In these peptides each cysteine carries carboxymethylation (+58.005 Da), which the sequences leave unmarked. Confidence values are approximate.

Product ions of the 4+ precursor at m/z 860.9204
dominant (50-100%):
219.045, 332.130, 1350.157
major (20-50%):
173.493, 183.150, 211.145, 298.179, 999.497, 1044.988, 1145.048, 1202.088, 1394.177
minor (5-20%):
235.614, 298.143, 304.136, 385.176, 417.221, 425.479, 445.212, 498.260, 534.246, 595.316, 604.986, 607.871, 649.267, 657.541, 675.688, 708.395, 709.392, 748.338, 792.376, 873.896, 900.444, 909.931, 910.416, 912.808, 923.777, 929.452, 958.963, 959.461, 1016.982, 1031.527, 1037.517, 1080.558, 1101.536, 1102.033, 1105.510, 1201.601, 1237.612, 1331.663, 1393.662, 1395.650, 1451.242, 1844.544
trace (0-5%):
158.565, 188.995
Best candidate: CGLLPISPEALSLGDVAYHDYHGILVDEEEK
P(correct): 99%
Modifications: only the fixed ones
Chemical formula: C153H234N36O52S
Explained intensity: 71%
Backbone bonds with an ion: 17 of 30
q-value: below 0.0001
Protein match: Alpha-adducin (Add1, Q9QYC0)
Precursor neutral mass: 3439.652 Da
Stretches of unproven order: C1-G2, P5-I6, P8-A10, G14-D15, V16-A17, H19-D20, Y21-H22, G23-L25, E28-K31
Fragment ions: 183.150 -> int LP-CO | 211.145 -> int LP | 219.045 -> b2 | 298.143 -> int PEA | 298.179 -> int PIS | 304.136 -> a3 | 332.130 -> b3 | 385.176 -> int SPEA | 417.221 -> a4 | 445.212 -> b4 | 498.260 -> int PEALS | 534.246 -> y4 | 595.316 -> int PISPEA | 649.267 -> y5 | 748.338 -> y6 | 792.376 -> y13^2 | 873.896 -> y14^2 | 900.444 -> y24^3 | 929.452 -> y25^3 | 958.963 -> y16^2 | 959.461 -> y16^2 13C | 999.497 -> y27^3 | 1031.527 -> y9 | 1044.988 -> y18^2 | 1101.536 -> y19^2 | 1102.033 -> y19^2 13C | 1145.048 -> y20^2 | 1201.601 -> y21^2 | 1331.663 -> y11 | 1350.157 -> y24^2 | 1393.662 -> y25^2

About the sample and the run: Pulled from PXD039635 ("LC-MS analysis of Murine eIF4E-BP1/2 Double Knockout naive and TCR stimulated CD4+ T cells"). The sample was obtained from Mus musculus. Conditions of this sample: material: CD4+ T cells. Digestion protease: trypsin. MS used: Orbitrap Fusion.